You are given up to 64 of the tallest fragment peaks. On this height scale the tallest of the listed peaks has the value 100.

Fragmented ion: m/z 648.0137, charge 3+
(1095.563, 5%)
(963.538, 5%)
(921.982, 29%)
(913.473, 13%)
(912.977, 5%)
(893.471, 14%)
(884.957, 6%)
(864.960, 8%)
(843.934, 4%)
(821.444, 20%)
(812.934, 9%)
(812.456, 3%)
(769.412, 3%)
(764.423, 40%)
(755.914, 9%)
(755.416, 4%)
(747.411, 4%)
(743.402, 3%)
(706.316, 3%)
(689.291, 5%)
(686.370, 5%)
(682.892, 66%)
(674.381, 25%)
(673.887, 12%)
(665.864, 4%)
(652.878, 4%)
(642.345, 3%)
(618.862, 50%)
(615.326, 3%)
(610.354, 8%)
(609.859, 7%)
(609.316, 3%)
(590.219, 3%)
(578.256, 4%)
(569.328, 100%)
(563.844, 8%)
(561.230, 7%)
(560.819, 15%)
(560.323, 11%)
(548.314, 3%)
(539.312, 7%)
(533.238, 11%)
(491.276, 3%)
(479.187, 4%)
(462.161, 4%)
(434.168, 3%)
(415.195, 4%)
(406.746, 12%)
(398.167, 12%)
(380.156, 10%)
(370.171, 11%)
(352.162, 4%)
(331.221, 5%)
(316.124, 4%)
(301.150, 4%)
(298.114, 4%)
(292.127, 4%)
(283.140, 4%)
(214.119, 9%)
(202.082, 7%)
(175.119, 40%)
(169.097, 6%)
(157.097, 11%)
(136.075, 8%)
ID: VGGSNYQVPVEVRPERR
Reliability: 0.99
Other possibilities: n/a
Mass error: +0.6 ppm
From protein: Small ribosomal subunit protein uS7 (rpsG, P66615)
Protein positions: 80-96
Neutral mass: 1941.019 Da
Matched peaks: 175.119 y1, 331.221 y2, 406.746 y6++, 569.328 y9++, 618.862 y10++, 682.892 y11++, 764.423 y12++, 821.444 y13++, 864.960 y14++, 893.471 y15++, 921.982 y16++, 157.097 b2, 214.119 b3, 301.150 b4, 415.195 b5, 578.256 b6, 706.316 b7, 560.323 y9-H2O++, 560.819 y9-NH3++, 609.859 y10-H2O++, 610.354 y10-NH3++, 673.887 y11-H2O++, 674.381 y11-NH3++, 755.416 y12-H2O++, 755.914 y12-NH3++, 812.934 y13-NH3++, 884.957 y15-NH3++, 912.977 y16-H2O++, 913.473 y16-NH3++, 283.140 b4-H2O, 398.167 b5-NH3, 561.230 b6-NH3, 689.291 b7-NH3, 202.082 int. SN, 292.127 int. YQ, 316.124 int. GGSN, 136.075 Y immonium

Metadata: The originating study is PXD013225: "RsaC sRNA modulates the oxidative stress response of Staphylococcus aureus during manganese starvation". The biological material was derived from Staphylococcus aureus. Enzyme: trypsin.